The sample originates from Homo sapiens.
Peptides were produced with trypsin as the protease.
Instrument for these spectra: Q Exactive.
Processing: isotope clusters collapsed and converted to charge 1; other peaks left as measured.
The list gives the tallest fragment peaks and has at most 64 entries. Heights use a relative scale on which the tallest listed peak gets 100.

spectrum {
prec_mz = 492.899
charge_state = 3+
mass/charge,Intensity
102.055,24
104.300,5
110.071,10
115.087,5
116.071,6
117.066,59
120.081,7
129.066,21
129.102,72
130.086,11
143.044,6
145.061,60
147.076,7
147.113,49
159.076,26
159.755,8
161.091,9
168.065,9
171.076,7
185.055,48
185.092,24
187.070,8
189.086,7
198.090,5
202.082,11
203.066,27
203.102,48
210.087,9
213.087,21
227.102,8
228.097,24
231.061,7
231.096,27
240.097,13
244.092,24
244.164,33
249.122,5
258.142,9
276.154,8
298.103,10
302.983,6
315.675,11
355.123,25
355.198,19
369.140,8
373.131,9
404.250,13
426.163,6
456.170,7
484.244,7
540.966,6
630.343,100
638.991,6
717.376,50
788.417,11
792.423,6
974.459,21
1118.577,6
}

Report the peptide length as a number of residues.
Length: 14 residues.

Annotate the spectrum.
{"y1 +K": 147.113, "y2 +E": 276.154, "y3 +K": 404.250, "y5 +PE": 630.343, "y5^2": 315.675, "y6 +S": 717.376, "y7 +A": 788.417, "b2 +GS": 145.061, "y1-H2O": 129.102, "y1-NH3": 130.086, "y2-H2O": 258.142, "b3-H2O": 228.097, "a2": 117.066, "internal PEK": 355.198, "imm E": 102.055}

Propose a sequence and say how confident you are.
GSTEQDAASPEKEK
Match confidence: 0.99

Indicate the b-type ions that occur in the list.
b2.